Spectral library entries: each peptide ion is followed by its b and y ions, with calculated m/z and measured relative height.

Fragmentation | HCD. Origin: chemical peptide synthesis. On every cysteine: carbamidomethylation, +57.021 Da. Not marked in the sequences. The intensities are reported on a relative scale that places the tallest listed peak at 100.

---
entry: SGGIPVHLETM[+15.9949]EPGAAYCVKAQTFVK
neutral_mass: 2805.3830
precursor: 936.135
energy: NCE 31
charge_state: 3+
masses: [145.061, 147.113, 197.128, 202.082, 246.181, 315.166, 393.250, 412.219, 494.297, 540.797, 622.329, 634.303, 648.346, 657.847, 693.393, 711.340, 746.859, 761.430, 770.403, 782.377, 821.488, 890.473, 920.556, 991.521, 1080.029, 1080.587, 1138.556, 1148.559, 1243.650, 1246.619, 1267.599, 1314.688, 1442.746, 1539.799, 1563.747]
heights: [8, 44, 12, 33, 30, 31, 11, 14, 15, 22, 45, 14, 24, 26, 45, 15, 14, 51, 100, 16, 51, 24, 25, 25, 21, 73, 14, 31, 41, 37, 64, 33, 17, 37, 13]
ion: ["b2+", "y1+", "y3++", "b3+", "y2+", "b4+", "y3+", "b5+", "y4+", "y9++", "y10++", "b12++", "b7+", "y11++", "y6+", "b14++", "b15++", "b8+", "y14++", "b16++", "y7+", "b9+", "y8+", "b10+", "y19++", "y9+", "b11+", "y20++", "y10+", "y22++", "b12+", "y11+", "y13+", "y14+", "b16+"]

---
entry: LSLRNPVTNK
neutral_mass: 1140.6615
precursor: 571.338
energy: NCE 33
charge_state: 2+
masses: [147.113, 201.123, 261.156, 292.679, 341.206, 362.203, 390.740, 441.264, 470.309, 514.796, 558.325, 584.352, 672.367, 681.404, 780.473, 828.469, 881.520, 941.553, 995.563, 1028.585]
heights: [54, 17, 62, 5, 13, 59, 4, 8, 31, 13, 16, 99, 7, 15, 100, 5, 48, 9, 40, 13]
ion: ["y1+", "b2+", "y2+", "b5++", "b6++", "y3+", "b7++", "b8++", "b4+", "y9++", "y5+", "b5+", "y6+", "b6+", "b7+", "y7+", "b8+", "y8+", "b9+", "y9+"]

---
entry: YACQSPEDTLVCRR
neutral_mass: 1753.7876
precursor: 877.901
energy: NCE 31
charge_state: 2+
masses: [175.119, 395.138, 573.290, 610.229, 616.806, 760.851, 796.369, 804.451, 951.351, 1145.573]
heights: [36, 26, 29, 25, 25, 30, 17, 100, 46, 19]
ion: ["y1+", "b3+", "y9++", "b5+", "y10++", "y12++", "y13++", "y6+", "b8+", "y9+"]

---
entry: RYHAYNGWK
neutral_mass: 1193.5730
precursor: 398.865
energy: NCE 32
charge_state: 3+
masses: [147.113, 229.119, 264.638, 320.172, 333.192, 346.169, 369.682, 390.214, 403.191, 431.701, 438.212, 457.231, 504.257, 528.268, 667.320, 691.331, 738.357, 805.374, 862.395]
heights: [44, 79, 24, 44, 13, 10, 1, 23, 21, 25, 1, 100, 24, 54, 17, 8, 12, 5, 20]
ion: ["y1+", "b3++", "b4++", "b2+", "y2+", "b5++", "y6++", "y3+", "b6++", "b7++", "y7++", "b3+", "y4+", "b4+", "y5+", "b5+", "y6+", "b6+", "b7+"]

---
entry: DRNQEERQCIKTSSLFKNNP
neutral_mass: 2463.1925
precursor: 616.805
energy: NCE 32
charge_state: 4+
masses: [116.071, 230.114, 272.135, 310.164, 322.143, 344.156, 366.706, 386.178, 406.176, 464.715, 472.251, 504.261, 520.251, 528.745, 549.262, 578.273, 608.760, 615.967, 619.320, 643.279, 664.990, 665.302, 707.688, 729.349, 731.695, 732.404, 745.703, 779.873, 783.717, 783.729, 819.436, 823.389, 866.905, 906.468, 923.447, 996.981, 1007.516, 1061.029]
heights: [100, 6, 2, 1, 1, 2, 1, 2, 1, 4, 6, 5, 18, 6, 6, 4, 23, 6, 15, 13, 7, 36, 15, 40, 1, 3, 24, 2, 25, 25, 3, 2, 2, 3, 6, 8, 2, 2]
ion: ["y1+", "y2+", "b2+", "y5++", "b5++", "y3+", "y6++", "b3+", "b9+++", "b7++", "y4+", "y9++", "b12+++", "b8++", "b13+++", "b14+++", "b9++", "b15+++", "y5+", "b5+", "b16+++", "b10++", "b17+++", "b11++", "y18+++", "y6+", "b18+++", "b12++", "b19+++", "y19+++", "y7+", "b13++", "b14++", "y8+", "b15++", "b16++", "y9+", "b17++"]

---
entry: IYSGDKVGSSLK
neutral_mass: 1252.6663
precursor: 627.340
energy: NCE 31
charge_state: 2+
masses: [147.113, 277.155, 489.267, 491.282, 570.798, 590.351, 718.446, 890.494, 977.526, 994.484, 1140.589]
heights: [43, 41, 71, 11, 76, 18, 12, 19, 100, 9, 16]
ion: ["y1+", "b2+", "y10++", "y5+", "y11++", "y6+", "y7+", "y9+", "y10+", "b10+", "y11+"]

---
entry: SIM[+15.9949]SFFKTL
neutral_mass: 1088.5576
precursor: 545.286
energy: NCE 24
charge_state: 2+
masses: [132.102, 201.123, 233.150, 348.159, 361.245, 429.215, 435.191, 445.228, 479.739, 501.770, 508.313, 582.259, 655.381, 729.328, 742.413, 857.423, 889.449, 958.470]
heights: [21, 40, 27, 25, 17, 3, 6, 79, 13, 8, 21, 7, 12, 12, 50, 10, 100, 24]
ion: ["y1+", "b2+", "y2+", "b3+", "y3+", "b7++", "b4+", "y7++", "b8++", "y8++", "y4+", "b5+", "y5+", "b6+", "y6+", "b7+", "y7+", "b8+"]

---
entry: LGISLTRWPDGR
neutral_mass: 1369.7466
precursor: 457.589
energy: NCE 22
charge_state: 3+
masses: [171.113, 175.119, 222.614, 232.140, 284.197, 315.653, 347.167, 371.229, 371.235, 393.704, 444.220, 444.228, 464.274, 484.313, 500.770, 544.286, 600.828, 629.339, 741.462, 927.541]
heights: [8, 1, 1, 11, 4, 1, 1, 2, 2, 1, 13, 13, 1, 1, 14, 83, 39, 100, 1, 1]
ion: ["b2+", "y1+", "y4++", "y2+", "b3+", "y5++", "y3+", "b4+", "b7++", "y6++", "y4+", "y7++", "b8++", "b5+", "y8++", "y9++", "y10++", "y11++", "b7+", "b8+"]

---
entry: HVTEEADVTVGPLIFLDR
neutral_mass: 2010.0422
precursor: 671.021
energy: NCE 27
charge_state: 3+
masses: [175.119, 237.135, 290.146, 391.669, 403.230, 437.263, 441.204, 465.774, 467.225, 491.727, 550.298, 569.772, 596.267, 663.382, 667.305, 776.466, 782.332, 873.519, 881.400, 930.541, 982.448, 1029.609, 1081.516, 1130.657, 1138.537]
heights: [8, 8, 4, 10, 8, 27, 10, 14, 3, 31, 31, 4, 6, 23, 13, 7, 52, 71, 36, 100, 27, 22, 7, 10, 14]
ion: ["y1+", "b2+", "y2+", "b7++", "y3+", "y7++", "b8++", "y8++", "b4+", "b9++", "y4+", "b11++", "b5+", "y5+", "b6+", "y6+", "b7+", "y7+", "b8+", "y8+", "b9+", "y9+", "b10+", "y10+", "b11+"]

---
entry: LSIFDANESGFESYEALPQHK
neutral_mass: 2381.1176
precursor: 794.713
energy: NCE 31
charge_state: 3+
masses: [147.113, 201.123, 255.145, 284.172, 314.207, 412.230, 509.283, 536.775, 622.367, 693.404, 703.341, 746.857, 761.383, 822.447, 868.400, 903.918, 961.432, 985.510, 1034.966, 1072.542, 1118.513, 1201.585, 1348.653, 1405.675, 1492.707]
heights: [13, 27, 4, 22, 5, 4, 100, 3, 15, 17, 3, 5, 2, 18, 6, 6, 10, 10, 5, 19, 4, 13, 5, 9, 8]
ion: ["y1+", "b2+", "y4++", "y2+", "b3+", "y3+", "y4+", "y9++", "y5+", "y6+", "y12++", "y13++", "b7+", "y7+", "y15++", "y16++", "y17++", "y8+", "y18++", "y9+", "b20++", "y10+", "y11+", "y12+", "y13+"]

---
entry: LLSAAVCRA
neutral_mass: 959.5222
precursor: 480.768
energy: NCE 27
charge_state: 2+
masses: [227.175, 246.156, 253.131, 288.650, 314.207, 324.168, 367.684, 385.245, 406.187, 424.226, 436.245, 456.282, 505.255, 555.350, 576.292, 647.329, 734.361, 847.445]
heights: [22, 1, 1, 1, 4, 1, 2, 1, 7, 1, 1, 1, 12, 1, 21, 14, 100, 7]
ion: ["b2+", "y2+", "y4++", "y5++", "b3+", "y6++", "y7++", "b4+", "y3+", "y8++", "b8++", "b5+", "y4+", "b6+", "y5+", "y6+", "y7+", "y8+"]

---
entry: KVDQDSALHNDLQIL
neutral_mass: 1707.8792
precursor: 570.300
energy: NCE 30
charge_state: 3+
masses: [132.102, 228.171, 245.186, 343.198, 426.732, 497.751, 554.773, 612.286, 668.828, 683.852, 732.857, 789.400, 790.899, 852.457, 857.436, 994.495]
heights: [84, 3, 26, 4, 8, 4, 4, 52, 57, 12, 100, 25, 4, 23, 3, 5]
ion: ["y1+", "b2+", "y2+", "b3+", "y7++", "b9++", "b10++", "b11++", "b12++", "y12++", "b13++", "b14++", "y14++", "y7+", "b8+", "b9+"]